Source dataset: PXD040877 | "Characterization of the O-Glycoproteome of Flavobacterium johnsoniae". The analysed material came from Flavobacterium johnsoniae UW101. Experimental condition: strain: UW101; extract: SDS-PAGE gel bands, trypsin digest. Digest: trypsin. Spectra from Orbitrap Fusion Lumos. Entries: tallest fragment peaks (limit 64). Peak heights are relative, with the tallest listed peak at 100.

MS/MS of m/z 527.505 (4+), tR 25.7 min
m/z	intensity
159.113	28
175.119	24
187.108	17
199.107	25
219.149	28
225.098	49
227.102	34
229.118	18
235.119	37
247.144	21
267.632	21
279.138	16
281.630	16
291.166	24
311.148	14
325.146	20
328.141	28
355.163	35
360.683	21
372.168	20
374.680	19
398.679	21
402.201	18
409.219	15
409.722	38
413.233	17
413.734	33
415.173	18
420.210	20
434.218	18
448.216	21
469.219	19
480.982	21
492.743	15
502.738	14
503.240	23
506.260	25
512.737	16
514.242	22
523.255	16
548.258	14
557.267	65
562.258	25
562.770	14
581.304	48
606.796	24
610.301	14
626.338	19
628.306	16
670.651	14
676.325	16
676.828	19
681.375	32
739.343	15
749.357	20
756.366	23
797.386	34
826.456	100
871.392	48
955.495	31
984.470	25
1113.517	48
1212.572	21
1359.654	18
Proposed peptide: VSHW(kyn)PHFVEIDQAHESGK
Match probability: 0.85
PTMs: oxidation to kynurenine on W4; Chemical formula: C94H135N27O29; Calculated monoisotopic mass: 2105.9919 Da; Explained intensity: 41%; Cleavages seen: 13 of 17; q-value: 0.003; Neutral mass: 2105.991 Da; Residues whose order the peaks leave open: H3-W4, P5-H6, S16-K18
Assignments: a2 159.113 | b2 187.108 | y5++ 279.138 | y3 291.166 | b6++ 374.680 | y4-H2O 402.201 | SHW(kyn) internal 415.173 | y4 420.210 | b7++ 448.216 | y16++++ 480.982 | y9++ 492.743 | y17++++ 502.738 | b4 514.242 | y10-H2O++ 548.258 | y5 557.267 | y11++ 606.796 | y6-H2O 610.301 | y6 628.306 | b11++ 676.325 | b11++ isotope 676.828 | y7-NH3 739.343 | y7 756.366 | y14++ 797.386 | y8 871.392 | y9 984.470 | y10 1113.517 | y11 1212.572 | y12 1359.654